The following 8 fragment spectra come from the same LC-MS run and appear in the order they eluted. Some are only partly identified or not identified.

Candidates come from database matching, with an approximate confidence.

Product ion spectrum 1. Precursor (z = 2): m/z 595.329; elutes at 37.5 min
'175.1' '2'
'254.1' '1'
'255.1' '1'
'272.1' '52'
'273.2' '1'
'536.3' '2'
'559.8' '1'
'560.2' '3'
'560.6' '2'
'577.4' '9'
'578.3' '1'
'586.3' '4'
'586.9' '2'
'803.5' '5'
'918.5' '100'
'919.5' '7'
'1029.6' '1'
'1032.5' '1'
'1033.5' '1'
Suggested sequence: (+304.21)-GQVVDDPR (confidence 75%); or something else (confidence 25%)
Assignments: 918.5 = b6; 272.1 = y2; 919.5 = b6 iso1; 803.5 = b5; 586.3 = precursor-H2O²⁺; 175.1 = y1

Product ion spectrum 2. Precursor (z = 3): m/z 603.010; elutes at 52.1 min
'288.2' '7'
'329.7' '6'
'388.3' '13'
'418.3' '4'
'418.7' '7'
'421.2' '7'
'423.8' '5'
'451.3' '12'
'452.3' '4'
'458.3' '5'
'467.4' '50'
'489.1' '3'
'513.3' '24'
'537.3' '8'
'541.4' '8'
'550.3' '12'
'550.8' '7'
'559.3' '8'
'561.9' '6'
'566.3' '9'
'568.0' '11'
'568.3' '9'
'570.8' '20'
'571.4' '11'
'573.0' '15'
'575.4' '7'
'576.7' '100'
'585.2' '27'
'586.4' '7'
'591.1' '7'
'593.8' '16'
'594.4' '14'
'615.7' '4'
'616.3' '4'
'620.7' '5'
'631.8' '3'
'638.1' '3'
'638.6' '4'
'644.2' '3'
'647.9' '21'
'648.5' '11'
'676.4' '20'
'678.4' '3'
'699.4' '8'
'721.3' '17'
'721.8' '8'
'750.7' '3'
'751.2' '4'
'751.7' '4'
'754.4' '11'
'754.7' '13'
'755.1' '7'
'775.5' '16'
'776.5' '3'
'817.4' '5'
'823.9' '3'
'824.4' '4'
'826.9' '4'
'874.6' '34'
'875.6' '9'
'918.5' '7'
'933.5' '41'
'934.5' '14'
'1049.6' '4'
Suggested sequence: (+304.21)-AATQVVPHADPAAVR (confidence 90%)
Modifications: a TMTpro tag on the N-terminus; Explained intensity: 36%; Backbone bonds with an ion: 6 of 14; Protein's organism: Streptomyces formicae; Residues the ladder does not order: A1-Q4, A9-D10, P11-R15
Assignments: 467.4 = y9²⁺; 933.5 = y9; 874.6 = b6; 513.3 = y5; 647.9 = b10²⁺; 676.4 = b4; 775.5 = b5; 934.5 = y9 iso1; 388.3 = b5²⁺; 875.6 = b6 iso1; 566.3 = y11²⁺; 699.4 = y7; 418.7 = y8²⁺; 776.5 = b5 iso1

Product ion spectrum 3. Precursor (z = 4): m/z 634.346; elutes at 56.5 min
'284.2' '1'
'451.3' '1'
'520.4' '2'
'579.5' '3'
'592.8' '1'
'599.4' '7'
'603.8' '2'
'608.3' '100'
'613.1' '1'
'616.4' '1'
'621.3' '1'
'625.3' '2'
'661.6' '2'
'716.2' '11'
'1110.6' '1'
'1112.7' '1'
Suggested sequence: unidentified

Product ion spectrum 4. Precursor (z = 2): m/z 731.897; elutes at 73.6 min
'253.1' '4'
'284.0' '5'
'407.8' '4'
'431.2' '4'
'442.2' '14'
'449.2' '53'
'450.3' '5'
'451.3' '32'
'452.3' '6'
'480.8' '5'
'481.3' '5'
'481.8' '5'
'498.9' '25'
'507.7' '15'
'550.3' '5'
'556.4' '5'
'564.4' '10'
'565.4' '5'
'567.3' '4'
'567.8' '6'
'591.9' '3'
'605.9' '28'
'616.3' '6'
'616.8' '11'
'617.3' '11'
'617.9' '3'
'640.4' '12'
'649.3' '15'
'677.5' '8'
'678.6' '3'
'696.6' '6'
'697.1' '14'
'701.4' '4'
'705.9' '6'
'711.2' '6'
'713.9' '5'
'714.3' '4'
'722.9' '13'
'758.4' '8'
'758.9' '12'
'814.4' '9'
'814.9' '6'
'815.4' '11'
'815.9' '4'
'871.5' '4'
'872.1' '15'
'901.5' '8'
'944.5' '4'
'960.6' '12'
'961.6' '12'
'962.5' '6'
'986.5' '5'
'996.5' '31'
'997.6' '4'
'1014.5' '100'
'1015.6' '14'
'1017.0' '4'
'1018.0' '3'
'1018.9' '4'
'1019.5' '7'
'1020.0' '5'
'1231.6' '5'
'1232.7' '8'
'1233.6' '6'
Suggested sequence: no reliable match

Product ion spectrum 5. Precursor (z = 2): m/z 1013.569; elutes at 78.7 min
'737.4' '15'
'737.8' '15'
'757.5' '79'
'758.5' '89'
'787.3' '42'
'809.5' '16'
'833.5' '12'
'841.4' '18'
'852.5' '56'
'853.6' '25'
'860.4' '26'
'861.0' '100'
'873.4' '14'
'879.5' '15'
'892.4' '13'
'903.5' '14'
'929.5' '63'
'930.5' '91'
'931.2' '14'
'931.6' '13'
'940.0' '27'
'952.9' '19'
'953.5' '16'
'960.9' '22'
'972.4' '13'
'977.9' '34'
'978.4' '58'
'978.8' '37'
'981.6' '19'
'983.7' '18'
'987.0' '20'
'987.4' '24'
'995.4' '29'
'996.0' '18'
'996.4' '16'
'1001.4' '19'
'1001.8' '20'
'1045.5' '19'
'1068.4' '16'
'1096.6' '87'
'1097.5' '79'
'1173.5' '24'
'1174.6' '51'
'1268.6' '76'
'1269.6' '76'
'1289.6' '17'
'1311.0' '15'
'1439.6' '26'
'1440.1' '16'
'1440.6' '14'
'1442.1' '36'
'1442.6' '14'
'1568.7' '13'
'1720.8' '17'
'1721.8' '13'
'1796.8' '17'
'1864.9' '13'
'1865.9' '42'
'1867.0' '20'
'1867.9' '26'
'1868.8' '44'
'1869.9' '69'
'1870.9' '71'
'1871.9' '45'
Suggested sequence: unidentified

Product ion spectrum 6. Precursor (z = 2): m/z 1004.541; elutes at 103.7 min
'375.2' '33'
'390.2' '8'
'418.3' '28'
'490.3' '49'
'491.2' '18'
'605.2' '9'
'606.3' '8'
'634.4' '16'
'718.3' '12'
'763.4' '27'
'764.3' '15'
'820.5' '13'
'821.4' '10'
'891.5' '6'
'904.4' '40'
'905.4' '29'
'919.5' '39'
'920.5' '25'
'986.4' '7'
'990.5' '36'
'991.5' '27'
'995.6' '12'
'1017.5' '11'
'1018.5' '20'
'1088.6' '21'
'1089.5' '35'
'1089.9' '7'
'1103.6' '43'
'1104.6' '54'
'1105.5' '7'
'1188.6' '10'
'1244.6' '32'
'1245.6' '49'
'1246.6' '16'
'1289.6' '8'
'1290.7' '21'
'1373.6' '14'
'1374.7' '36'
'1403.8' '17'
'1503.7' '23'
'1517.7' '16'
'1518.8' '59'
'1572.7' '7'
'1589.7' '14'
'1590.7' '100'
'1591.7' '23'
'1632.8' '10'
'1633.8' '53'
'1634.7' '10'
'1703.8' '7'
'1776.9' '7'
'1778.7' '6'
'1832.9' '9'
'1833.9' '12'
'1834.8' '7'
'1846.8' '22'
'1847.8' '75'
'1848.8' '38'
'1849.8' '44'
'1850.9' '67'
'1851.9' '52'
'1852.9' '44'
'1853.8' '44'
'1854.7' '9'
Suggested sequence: none found

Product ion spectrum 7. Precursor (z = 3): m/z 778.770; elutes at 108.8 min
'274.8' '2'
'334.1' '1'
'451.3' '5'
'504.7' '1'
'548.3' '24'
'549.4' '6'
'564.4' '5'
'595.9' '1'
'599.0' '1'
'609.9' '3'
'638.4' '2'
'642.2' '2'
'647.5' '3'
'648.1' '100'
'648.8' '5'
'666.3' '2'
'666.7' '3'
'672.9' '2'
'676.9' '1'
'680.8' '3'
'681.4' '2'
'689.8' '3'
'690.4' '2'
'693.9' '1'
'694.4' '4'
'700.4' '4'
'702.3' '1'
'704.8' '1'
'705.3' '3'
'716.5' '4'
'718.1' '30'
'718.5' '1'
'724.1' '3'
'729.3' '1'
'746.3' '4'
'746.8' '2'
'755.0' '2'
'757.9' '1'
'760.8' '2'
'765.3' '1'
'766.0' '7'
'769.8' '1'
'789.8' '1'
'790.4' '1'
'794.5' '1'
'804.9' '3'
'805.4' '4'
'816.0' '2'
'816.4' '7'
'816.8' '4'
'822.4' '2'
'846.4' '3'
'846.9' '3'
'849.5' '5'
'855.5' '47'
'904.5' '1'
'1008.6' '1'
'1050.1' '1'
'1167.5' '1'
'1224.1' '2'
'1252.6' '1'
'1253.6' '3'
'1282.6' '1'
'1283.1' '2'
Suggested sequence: no peptide assigned

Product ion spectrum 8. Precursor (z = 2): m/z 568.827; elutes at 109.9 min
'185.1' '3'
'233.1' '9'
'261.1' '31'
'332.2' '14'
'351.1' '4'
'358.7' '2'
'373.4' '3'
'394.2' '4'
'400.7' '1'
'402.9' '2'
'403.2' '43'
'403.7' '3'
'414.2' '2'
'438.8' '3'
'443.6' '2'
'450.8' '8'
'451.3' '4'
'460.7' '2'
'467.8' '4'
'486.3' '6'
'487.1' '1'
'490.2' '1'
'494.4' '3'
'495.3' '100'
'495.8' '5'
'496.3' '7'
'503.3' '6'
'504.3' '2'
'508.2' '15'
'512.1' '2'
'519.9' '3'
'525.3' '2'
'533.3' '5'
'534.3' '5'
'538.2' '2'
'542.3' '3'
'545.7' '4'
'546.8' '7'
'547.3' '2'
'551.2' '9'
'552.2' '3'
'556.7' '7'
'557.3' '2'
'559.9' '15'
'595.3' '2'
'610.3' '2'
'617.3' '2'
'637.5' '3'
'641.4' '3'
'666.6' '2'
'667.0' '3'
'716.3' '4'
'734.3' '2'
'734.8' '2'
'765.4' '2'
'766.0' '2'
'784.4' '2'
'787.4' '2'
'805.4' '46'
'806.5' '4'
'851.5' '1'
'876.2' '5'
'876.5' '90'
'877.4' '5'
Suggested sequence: unidentified

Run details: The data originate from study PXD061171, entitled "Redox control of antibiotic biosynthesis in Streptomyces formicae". Sample species: Streptomyces formicae. Sample details: material: whole-cell biomass; medium: SFM agar; time: 5 days growth. Protein cleavage by trypsin. Fragment spectra were generated by CID and measured on Orbitrap Eclipse. Fragments were measured at unit resolution, so match them within 0.5 m/z.